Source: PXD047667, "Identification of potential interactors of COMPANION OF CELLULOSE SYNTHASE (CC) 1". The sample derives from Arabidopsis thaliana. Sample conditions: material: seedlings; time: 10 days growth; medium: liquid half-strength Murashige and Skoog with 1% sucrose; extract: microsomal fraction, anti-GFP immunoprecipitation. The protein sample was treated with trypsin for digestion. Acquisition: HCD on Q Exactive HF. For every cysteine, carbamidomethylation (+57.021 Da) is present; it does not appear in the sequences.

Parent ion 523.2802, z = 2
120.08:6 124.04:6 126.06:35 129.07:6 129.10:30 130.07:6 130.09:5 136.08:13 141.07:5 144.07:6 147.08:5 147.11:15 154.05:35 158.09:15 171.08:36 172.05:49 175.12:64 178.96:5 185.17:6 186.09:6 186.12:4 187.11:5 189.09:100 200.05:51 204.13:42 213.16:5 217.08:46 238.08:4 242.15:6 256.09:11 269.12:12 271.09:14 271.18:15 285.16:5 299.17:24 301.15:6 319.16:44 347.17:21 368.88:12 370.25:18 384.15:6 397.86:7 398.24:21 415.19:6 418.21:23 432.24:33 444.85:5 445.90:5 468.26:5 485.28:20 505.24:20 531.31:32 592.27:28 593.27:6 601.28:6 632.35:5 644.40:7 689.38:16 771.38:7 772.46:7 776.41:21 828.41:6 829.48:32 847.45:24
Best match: SEGGAIVIDGK, probability 0.99
Mods: none; Chemical formula: C44H76N12O17; Calculated monoisotopic mass: 1044.5451 Da; Share of listed intensity explained: 40%; Bond coverage: 8 of 10; Observed mass: 1044.546 Da
Interpreted peaks:
129.10	y1-H2O
130.09	y1-NH3
147.11	y1
186.09	GGA internal
186.12	y2-H2O
187.11	y2-NH3
189.09	a2
204.13	y2
217.08	b2
242.15	GAI internal
256.09	b3-H2O
299.17	GGAI internal
301.15	y3-H2O
319.16	y3
384.15	b5-H2O
432.24	y4
531.31	y5
644.40	y6
772.46	y8
829.48	y9